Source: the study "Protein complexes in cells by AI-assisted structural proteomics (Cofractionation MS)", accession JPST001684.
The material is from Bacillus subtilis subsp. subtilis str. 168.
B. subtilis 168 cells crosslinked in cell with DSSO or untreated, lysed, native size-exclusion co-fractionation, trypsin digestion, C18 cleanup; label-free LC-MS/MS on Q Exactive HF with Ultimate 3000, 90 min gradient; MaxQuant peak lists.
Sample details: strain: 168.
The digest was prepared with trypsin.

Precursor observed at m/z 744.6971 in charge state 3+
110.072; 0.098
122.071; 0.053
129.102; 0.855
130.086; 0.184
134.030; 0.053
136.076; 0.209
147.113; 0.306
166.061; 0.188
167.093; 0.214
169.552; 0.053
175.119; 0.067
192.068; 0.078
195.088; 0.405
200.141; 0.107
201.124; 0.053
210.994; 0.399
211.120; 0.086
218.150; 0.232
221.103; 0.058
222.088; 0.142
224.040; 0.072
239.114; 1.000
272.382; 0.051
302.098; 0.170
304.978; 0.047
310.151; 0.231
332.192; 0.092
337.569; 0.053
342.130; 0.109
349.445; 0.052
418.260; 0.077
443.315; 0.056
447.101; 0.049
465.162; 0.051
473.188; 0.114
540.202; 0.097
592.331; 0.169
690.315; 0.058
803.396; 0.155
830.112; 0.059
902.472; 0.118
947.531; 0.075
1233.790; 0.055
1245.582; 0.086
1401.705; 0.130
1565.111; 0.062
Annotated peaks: y1 +K (147.11), y2 +A (218.15), y4 +SI (418.26), y6 +SS (592.33), y13 (1401.71), b2 +TH (239.11), b3 +A (310.15), b5 +DD (540.20), y1-H2O (129.10), y1-NH3 (130.09), y2-H2O (200.14), y2-NH3 (201.12), b2-H2O (221.10), a2 (211.12), int. ADD (302.10), int. PED (342.13), int. ADDY (465.16), imm. H (110.07), imm. Y (136.08)
Proposed sequence: THADDYKPEDLQNISSSIAK (0.90)
Chemical formula: C95H150N26O36; Theoretical neutral mass: 2231.0706 Da; Share of listed intensity explained: 59%; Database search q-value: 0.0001; Source protein: Protein hit (hit, O07513); Species: Bacillus subtilis